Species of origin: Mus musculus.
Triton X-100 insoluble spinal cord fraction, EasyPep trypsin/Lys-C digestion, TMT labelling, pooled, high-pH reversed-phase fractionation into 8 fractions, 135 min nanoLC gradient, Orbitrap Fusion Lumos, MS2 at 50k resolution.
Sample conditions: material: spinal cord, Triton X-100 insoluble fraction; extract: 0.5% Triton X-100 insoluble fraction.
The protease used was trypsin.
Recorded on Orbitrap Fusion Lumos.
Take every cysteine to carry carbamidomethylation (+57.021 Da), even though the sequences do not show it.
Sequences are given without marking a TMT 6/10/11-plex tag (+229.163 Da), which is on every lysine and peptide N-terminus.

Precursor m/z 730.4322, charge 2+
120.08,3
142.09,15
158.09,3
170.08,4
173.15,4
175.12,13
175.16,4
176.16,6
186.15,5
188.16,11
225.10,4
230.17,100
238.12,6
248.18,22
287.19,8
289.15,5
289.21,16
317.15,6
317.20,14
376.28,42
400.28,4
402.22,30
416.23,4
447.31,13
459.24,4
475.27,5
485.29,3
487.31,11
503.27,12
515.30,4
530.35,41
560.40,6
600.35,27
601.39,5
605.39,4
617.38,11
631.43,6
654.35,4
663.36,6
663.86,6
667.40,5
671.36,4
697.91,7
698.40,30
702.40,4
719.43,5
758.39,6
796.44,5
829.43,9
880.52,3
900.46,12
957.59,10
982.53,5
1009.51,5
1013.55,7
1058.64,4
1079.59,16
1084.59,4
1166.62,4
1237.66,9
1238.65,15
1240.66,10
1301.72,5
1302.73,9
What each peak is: {"y1 +K": 376.28, "y2 +A": 447.31, "y3 +L": 560.40, "y4 +A": 631.43, "y8": 957.59, "y9 +T": 1058.64, "b1 +G": 287.19, "b2 +D": 402.22, "b3 +T": 503.27, "b5 +PA": 671.36, "b6 +S": 758.39, "b7 +A": 829.43, "b8 +A": 900.46, "b9 +L": 1013.55, "b10 +A": 1084.59, "a3": 475.27, "intact tag": 230.17}
ID: GDTPASAALAK (99%)
Modified residues: only the fixed ones
Formula: C58[13C]8H112N14[15N]2O20
Monoisotopic mass: 1458.8448 Da
Mass error: +3.5 ppm
Backbone bonds with an ion: 9 of 10
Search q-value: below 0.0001
Organism: Mus musculus
Order not shown by the fragments: P4-A5